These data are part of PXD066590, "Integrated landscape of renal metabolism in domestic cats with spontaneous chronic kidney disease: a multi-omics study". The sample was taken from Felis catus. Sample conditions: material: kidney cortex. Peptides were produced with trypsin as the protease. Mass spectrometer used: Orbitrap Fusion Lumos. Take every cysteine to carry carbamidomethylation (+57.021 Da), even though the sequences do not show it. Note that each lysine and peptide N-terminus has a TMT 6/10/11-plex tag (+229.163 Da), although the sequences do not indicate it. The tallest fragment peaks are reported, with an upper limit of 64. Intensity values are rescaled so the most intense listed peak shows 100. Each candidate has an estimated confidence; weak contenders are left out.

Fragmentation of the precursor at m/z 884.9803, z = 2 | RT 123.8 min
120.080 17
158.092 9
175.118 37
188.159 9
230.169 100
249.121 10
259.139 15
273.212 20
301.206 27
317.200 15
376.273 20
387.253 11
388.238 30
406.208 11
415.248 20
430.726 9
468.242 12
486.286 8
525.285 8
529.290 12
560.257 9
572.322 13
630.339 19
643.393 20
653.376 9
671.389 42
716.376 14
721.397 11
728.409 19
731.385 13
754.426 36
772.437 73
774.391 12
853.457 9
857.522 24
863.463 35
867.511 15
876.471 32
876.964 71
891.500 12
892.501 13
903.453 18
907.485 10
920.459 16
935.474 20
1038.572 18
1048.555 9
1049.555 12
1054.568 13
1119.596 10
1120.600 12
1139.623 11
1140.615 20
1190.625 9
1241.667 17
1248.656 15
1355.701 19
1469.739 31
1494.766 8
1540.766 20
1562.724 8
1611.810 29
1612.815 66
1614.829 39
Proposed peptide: ANNTTFGLAAGVFTR
Match confidence: very strong
Chemical formula: C76[13C]4H126N21[15N]O23; Calculated mass: 1767.9471 Da; Precursor mass error: -0.6 ppm; Cleavages seen: 11 of 14; Protein's organism: Felis catus; Observed mass: 1767.946 Da; Order not fixed by the main ion series: G11-T14
Labelled peaks:
120.080 17 imm(F)
158.092 9 y1-NH3
175.118 37 y1
188.159 9 ?
230.169 100 intact tag
249.121 10 ?
259.139 15 y2-NH3
273.212 20 a1
301.206 27 b1
317.200 15 ?
376.273 20 ?
387.253 11 a2
388.238 30 ?
406.208 11 y3-NH3
415.248 20 b2
430.726 9 ?
468.242 12 ?
486.286 8 ?
525.285 8 ?
529.290 12 b3
560.257 9 ?
572.322 13 ?
630.339 19 b4
643.393 20 ?
653.376 9 ?
671.389 42 ?
716.376 14 ?
721.397 11 y7
728.409 19 ?
731.385 13 b5
754.426 36 ?
772.437 73 ?
774.391 12 ?
853.457 9 ?
857.522 24 ?
863.463 35 ?
867.511 15 ?
876.471 32 p-NH3(2+)
876.964 71 ?
891.500 12 y9
892.501 13 y9 13C
903.453 18 ?
907.485 10 a7
920.459 16 ?
935.474 20 b7
1038.572 18 y10
1048.555 9 b8
1049.555 12 b8 13C
1054.568 13 ?
1119.596 10 b9
1120.600 12 b9 13C
1139.623 11 y11
1140.615 20 ?
1190.625 9 b10
1241.667 17 ?
1248.656 15 ?
1355.701 19 ?
1469.739 31 ?
1494.766 8 ?
1540.766 20 ?
1562.724 8 ?
1611.810 29 ?
1612.815 66 ?
1614.829 39 ?